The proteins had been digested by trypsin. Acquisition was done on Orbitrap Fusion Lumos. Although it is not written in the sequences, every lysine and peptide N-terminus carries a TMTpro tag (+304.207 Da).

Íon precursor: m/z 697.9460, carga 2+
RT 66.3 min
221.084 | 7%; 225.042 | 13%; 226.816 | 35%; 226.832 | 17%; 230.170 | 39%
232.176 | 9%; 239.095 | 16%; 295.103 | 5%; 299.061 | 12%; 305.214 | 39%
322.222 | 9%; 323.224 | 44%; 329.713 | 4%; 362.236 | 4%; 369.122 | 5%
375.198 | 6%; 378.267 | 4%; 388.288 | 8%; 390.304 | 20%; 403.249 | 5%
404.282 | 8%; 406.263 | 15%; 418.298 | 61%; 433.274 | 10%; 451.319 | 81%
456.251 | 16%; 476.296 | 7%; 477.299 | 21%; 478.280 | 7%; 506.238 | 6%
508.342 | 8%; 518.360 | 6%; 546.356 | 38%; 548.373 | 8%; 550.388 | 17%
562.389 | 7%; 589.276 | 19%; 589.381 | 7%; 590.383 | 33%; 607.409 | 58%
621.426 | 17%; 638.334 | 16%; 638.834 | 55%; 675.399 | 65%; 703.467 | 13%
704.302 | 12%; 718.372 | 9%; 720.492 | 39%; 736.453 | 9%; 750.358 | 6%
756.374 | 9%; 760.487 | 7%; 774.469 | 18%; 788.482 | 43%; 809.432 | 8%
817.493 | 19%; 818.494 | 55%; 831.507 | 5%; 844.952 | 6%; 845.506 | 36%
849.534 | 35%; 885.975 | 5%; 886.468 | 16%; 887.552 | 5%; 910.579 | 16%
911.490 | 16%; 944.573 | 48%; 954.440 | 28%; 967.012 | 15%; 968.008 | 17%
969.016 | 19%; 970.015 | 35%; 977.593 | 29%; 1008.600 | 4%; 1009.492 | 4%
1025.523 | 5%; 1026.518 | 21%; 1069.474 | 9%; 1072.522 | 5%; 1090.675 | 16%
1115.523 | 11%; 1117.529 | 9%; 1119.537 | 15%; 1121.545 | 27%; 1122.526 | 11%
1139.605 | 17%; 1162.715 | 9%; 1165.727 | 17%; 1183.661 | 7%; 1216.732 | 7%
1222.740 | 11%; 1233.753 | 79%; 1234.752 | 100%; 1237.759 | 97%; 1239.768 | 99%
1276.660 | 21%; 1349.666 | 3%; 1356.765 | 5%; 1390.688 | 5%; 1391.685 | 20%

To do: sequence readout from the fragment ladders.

Precursor m/z = 697.9460, charge = 2+, neutral mass = 1393.877 Da.

From the C-terminus, the y series, with water plus one proton (19.018) as its origin:
y1 451.319: +432.301 = K(+304.21)
y2 550.388: +99.069 = V
y3 607.409: +57.021 = G
y4 720.492: +113.083 = L/I
y5 849.534: +129.042 = E
y6 977.593: +128.059 = Q
Remainder from the last y ion to MH+: 417.29 = L/I with the terminal +304.21

b-ion series, N-terminus onward, starting at 1.007 (a proton):
b1 418.298: +417.291 = L/I with the terminal +304.21
b2 546.356: +128.058 = Q
b3 675.399: +129.043 = E
b4 788.482: +113.083 = L/I
b5 845.506: +57.024 = G
b6 944.573: +99.067 = V
Remainder from the last b ion to MH+ minus water: 432.30 = K(+304.21)

LQELGVK is the matched peptide, and its calculated mass is 1393.879 Da. The ladders do not distinguish L from I.

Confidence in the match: almost certain, 99%
Interpreted peaks: 305.214 intact tag | 390.304 a1 | 418.298 b1 | 451.319 y1 | 518.360 a2 | 546.356 b2 | 550.388 y2 | 590.383 y3-NH3 | 607.409 y3 | 675.399 b3 | 703.467 y4-NH3 | 720.492 y4 | 760.487 a4 | 788.482 b4 | 845.506 b5 | 849.534 y5 | 944.573 b6 | 977.593 y6